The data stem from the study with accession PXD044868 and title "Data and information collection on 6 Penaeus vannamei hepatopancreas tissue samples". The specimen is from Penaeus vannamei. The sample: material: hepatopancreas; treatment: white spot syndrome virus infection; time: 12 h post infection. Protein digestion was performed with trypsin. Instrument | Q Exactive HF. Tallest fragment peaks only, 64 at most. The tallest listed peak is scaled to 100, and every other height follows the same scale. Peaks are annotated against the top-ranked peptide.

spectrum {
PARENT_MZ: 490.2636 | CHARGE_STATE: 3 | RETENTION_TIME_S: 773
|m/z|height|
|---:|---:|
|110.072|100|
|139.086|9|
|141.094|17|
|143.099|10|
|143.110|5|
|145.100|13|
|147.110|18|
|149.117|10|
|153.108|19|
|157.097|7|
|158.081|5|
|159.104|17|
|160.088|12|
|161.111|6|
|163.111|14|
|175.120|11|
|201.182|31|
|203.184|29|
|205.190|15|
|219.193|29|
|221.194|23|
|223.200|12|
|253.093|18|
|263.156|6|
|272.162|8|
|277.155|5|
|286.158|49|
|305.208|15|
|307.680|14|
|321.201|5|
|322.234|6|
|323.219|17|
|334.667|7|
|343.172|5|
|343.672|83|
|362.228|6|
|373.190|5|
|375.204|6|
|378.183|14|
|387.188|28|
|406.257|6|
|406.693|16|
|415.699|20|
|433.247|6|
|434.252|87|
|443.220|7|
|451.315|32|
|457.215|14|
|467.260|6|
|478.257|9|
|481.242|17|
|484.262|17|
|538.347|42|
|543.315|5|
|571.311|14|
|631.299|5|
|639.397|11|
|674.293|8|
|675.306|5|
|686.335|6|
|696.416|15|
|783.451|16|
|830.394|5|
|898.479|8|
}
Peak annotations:
451.315 → y1
538.347 → y2
639.397 → y3
696.416 → y4
783.451 → y5
898.479 → y6
434.252 → b1
571.311 → b2
286.158 → b2 2+
686.335 → b3
343.672 → b3 2+
387.188 → b4 2+
830.394 → b5
415.699 → b5 2+
277.155 → b2-H2O 2+
334.667 → b3-H2O 2+
378.183 → b4-H2O 2+
406.693 → b5-H2O 2+
457.215 → b6-H2O 2+
406.257 → a1
543.315 → a2
484.262 → p-H2O 3+
253.093 → internal-HD
110.072 → immonium H
Candidate: [iTRAQ8plex]-EHDSGTSK[iTRAQ8plex] [99%]
Elemental formula: C47[13C]14H101N17[15N]2O22
Calculated mass: 1467.7779 Da
Mass error: -6.1 ppm
Matched intensity: 57%
Backbone bonds with an ion: 7 of 7
Protein match: Peptidase M28 domain-containing protein (C7M84_012066, A0A423SZU1)
Location: 167-174
Measured neutral mass: 1467.769 Da
Residues the ladder does not order: none